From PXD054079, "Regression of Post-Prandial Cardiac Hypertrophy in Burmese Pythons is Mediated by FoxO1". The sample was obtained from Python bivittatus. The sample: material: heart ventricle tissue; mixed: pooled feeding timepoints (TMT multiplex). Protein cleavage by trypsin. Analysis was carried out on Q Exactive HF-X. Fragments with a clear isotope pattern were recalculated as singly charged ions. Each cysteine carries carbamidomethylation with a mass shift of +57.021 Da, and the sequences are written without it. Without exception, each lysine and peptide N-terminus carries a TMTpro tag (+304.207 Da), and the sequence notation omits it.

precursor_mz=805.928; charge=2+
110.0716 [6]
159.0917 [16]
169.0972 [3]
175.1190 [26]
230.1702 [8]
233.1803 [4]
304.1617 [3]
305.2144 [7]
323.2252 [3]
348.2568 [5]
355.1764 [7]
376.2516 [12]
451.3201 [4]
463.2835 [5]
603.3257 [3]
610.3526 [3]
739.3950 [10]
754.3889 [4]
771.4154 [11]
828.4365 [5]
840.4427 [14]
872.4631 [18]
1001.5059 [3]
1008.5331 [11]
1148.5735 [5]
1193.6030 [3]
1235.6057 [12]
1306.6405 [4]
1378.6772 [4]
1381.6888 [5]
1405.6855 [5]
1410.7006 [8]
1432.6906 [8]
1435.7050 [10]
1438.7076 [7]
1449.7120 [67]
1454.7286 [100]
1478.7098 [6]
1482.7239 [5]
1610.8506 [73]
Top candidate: ASFETPAWIER
P(correct): 0.99
Mods: only the fixed ones | Theoretical neutral mass: 1609.8425 Da | Share of listed intensity explained: 48% | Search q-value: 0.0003 | Source protein: Neutral alpha-glucosidase AB (GANAB, A0A9F2RC19) | Protein positions: 842-852 | Order not fixed by the main ion series: P6-A7, W8-I9
Fragment ions:
110.0716 [6] = unassigned
159.0917 [16] = imm(W)
169.0972 [3] = unassigned
175.1190 [26] = y1
230.1702 [8] = unassigned
233.1803 [4] = unassigned
304.1617 [3] = y2
305.2144 [7] = tag ion
323.2252 [3] = unassigned
348.2568 [5] = a1
355.1764 [7] = internal-PAW
376.2516 [12] = b1
451.3201 [4] = unassigned
463.2835 [5] = b2
603.3257 [3] = y4
610.3526 [3] = b3
739.3950 [10] = b4
754.3889 [4] = y6-NH3
771.4154 [11] = y6
828.4365 [5] = unassigned
840.4427 [14] = b5
872.4631 [18] = y7
1001.5059 [3] = y8
1008.5331 [11] = b7
1148.5735 [5] = y9
1193.6030 [3] = unassigned
1235.6057 [12] = y10
1306.6405 [4] = unassigned
1378.6772 [4] = unassigned
1381.6888 [5] = unassigned
1405.6855 [5] = unassigned
1410.7006 [8] = unassigned
1432.6906 [8] = unassigned
1435.7050 [10] = unassigned
1438.7076 [7] = unassigned
1449.7120 [67] = unassigned
1454.7286 [100] = unassigned
1478.7098 [6] = unassigned
1482.7239 [5] = unassigned
1610.8506 [73] = parent